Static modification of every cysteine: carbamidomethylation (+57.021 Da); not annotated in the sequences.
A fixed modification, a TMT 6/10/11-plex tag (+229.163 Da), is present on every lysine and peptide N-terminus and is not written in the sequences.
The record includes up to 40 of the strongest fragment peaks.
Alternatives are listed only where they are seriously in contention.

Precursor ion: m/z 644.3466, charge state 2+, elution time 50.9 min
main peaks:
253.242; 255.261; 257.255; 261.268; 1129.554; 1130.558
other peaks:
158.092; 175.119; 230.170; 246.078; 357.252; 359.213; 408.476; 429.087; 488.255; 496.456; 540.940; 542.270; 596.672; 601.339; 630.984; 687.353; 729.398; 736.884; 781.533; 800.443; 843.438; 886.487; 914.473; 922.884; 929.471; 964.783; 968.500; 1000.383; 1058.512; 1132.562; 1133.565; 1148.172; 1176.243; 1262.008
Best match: EELQNAAQR (0.99)
Chemical formula: C50[13C]4H91N16[15N]O19 | Precursor mass error: +0.4 ppm | Intensity explained: 28% | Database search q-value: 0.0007 | Protein match: Transglutaminase-like domain-containing protein (MGAL_10B060669, A0A8B6EUR9) | Taxon: Mytilus galloprovincialis | Precursor neutral mass: 1286.679 Da
Peak identities: 158.092 -> y1-NH3; 175.119 -> y1; 230.170 -> whole tag; 359.213 -> b1; 488.255 -> b2; 542.270 -> y5-NH3; 601.339 -> b3; 687.353 -> y6; 729.398 -> b4; 800.443 -> y7; 843.438 -> b5; 886.487 -> a6; 914.473 -> b6; 929.471 -> y8

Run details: Species: Mytilus galloprovincialis. Sample conditions: run type: fraction series; material: gills; mixed conditions: control, solvent control (acetone) and TDCPP 10 µg/L at 7 and 28 days; extract: high pH reversed-phase peptide fraction; fraction: fraction 1. Protease for the digest: trypsin. Instrument used: LTQ Orbitrap Elite.